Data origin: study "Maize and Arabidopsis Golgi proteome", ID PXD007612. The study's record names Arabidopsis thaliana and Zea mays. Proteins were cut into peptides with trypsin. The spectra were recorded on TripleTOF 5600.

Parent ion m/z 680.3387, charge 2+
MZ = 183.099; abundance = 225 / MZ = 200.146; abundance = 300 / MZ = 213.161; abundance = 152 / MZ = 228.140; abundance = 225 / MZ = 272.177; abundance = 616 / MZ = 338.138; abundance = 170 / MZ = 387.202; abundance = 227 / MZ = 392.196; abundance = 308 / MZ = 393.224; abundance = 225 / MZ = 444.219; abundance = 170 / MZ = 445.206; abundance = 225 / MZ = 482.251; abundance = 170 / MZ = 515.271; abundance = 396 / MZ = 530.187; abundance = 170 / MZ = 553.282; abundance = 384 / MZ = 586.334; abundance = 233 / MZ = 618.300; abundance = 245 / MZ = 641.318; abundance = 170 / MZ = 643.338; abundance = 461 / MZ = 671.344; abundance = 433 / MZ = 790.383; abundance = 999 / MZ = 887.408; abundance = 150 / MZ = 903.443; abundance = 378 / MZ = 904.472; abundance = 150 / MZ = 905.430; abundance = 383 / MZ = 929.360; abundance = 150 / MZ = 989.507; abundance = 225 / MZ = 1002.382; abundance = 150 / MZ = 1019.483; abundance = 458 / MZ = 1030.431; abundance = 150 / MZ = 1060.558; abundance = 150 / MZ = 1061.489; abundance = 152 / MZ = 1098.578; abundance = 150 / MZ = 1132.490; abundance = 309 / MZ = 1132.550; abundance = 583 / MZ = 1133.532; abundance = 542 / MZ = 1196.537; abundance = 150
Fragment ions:
- 272.177: y2 +PR
- 515.271: y4 +EN
- 643.338: y5 +Q
- 790.383: y6 +F
- 905.430: y7 +D
- 1019.483: y8 +N
- 1132.550: y9 +L
- 228.140: b2 +QV
- 387.202: y6-NH3++
- 887.408: y7-H2O
- 444.219: y7-H2O++
- 553.282: b5-NH3
- 200.146: a2
- 671.344: p-H2O++
- 213.161: internal-VL
Assignment: QVLNDFQENPR (prob. 99%)
Molecular formula: C58H90N18O20; Calculated monoisotopic mass: 1358.6579 Da; Error: +3.7 ppm; Share of listed intensity explained: 55%; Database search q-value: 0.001; Observed mass: 1358.663 Da